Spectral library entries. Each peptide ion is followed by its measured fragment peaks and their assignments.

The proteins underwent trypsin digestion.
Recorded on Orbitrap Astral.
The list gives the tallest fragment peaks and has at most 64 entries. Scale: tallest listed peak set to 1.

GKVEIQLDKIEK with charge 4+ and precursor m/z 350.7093
117.066, int 0.135;
129.066, int 0.135;
129.102, int 1.000 <y1-H2O>;
130.086, int 0.362 <y1-NH3>;
143.118, int 0.053;
145.061, int 0.196;
147.113, int 0.483 <y1>;
186.123, int 0.262 <b2>;
195.113, int 0.135;
197.128, int 0.245;
199.180, int 0.109;
201.123, int 0.083 <internal-VE-CO>;
213.123, int 0.072;
218.150, int 0.293;
225.123, int 0.103;
226.118, int 0.145;
227.175, int 0.129;
229.118, int 0.158 <internal-VE>;
240.134, int 0.079;
241.160, int 0.053;
244.129, int 0.183 <internal-DK>;
250.165, int 0.073 <y4-H2O(2+)>;
250.658, int 0.065 <y4-NH3(2+)>;
258.144, int 0.487 <y2-H2O>;
259.171, int 0.101 <y4(2+)>;
267.181, int 0.243 <b3-H2O>;
276.155, int 0.175 <y2>;
279.204, int 0.062;
285.192, int 0.101 <b3>;
297.155, int 0.219;
315.165, int 0.070;
316.683, int 0.133 <y5(2+)>;
331.234, int 0.356;
333.131, int 0.183;
334.020, int 0.206;
339.202, int 0.096 <internal-KVE-H2O>;
355.161, int 0.055;
357.213, int 0.106 <internal-KVE>;
368.228, int 0.092;
371.228, int 0.055 <y3-H2O>;
373.226, int 0.428 <y6(2+)>;
385.208, int 0.053;
389.239, int 0.174 <y3>;
396.223, int 0.096 <b4-H2O>;
413.250, int 0.079;
414.234, int 0.401 <b4>;
419.739, int 0.059;
428.250, int 0.277 <y7-H2O(2+)>;
428.741, int 0.639 <y7-NH3(2+)>;
437.255, int 0.118 <y7(2+)>;
444.317, int 0.382;
486.255, int 0.072 <internal-DKIE>;
517.333, int 0.199 <y4>;
527.319, int 0.138 <b5>;
544.345, int 0.061;
557.402, int 0.255;
563.319, int 0.050;
581.327, int 0.062;
599.339, int 0.056 <y10-NH3(2+)>;
614.422, int 0.277;
632.362, int 0.282 <y5>;
710.373, int 0.060;
745.442, int 0.054 <y6>
ID confidence: confident

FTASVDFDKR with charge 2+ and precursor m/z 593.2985
120.081, int 0.066 <imm F>;
129.102, int 0.045;
147.065, int 0.080;
147.113, int 0.035;
149.045, int 0.035;
175.119, int 0.031 <y1>;
176.107, int 0.029;
178.053, int 0.034;
221.084, int 0.232;
221.128, int 0.080 <a2>;
222.084, int 0.046;
231.112, int 0.058 <b2-H2O>;
249.123, int 0.038 <b2>;
266.998, int 0.364;
267.998, int 0.059;
281.051, int 0.184;
282.050, int 0.043;
285.009, int 0.099;
299.060, int 0.037;
302.150, int 0.036 <b3-H2O>;
303.213, int 0.064 <y2>;
355.069, int 1.000;
400.984, int 0.100;
415.035, int 0.061;
469.239, int 0.047 <y8(2+)>;
519.762, int 0.042 <y9(2+)>;
575.283, int 0.037;
650.317, int 0.032;
680.335, int 0.053 <y5>;
866.437, int 0.048 <y7>;
937.471, int 0.081 <y8>
ID confidence: confident

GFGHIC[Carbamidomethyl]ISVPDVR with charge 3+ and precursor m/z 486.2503
120.080, int 0.138 <imm F>;
159.112, int 0.073;
175.118, int 0.114 <y1>;
177.102, int 0.113 <a2>;
205.097, int 0.054 <b2>;
213.086, int 0.064 <internal-PD>;
243.636, int 0.466 <y4(2+)>;
274.187, int 1.000 <y2>;
371.182, int 0.100 <a4>;
379.193, int 0.078;
389.214, int 0.087 <y3>;
399.176, int 0.082 <b4>;
427.702, int 0.054 <b8-H2O(2+)>;
468.142, int 0.083;
469.137, int 0.115;
469.239, int 0.090 <y4-NH3>;
512.262, int 0.136 <b5>;
538.262, int 0.105;
581.282, int 0.079;
585.335, int 0.057 <y5>;
672.292, int 0.115 <b6>;
672.367, int 0.089 <y6>;
741.314, int 0.092;
759.322, int 0.073;
785.376, int 0.056 <b7>;
854.395, int 0.178 <b8-H2O>
ID confidence: confident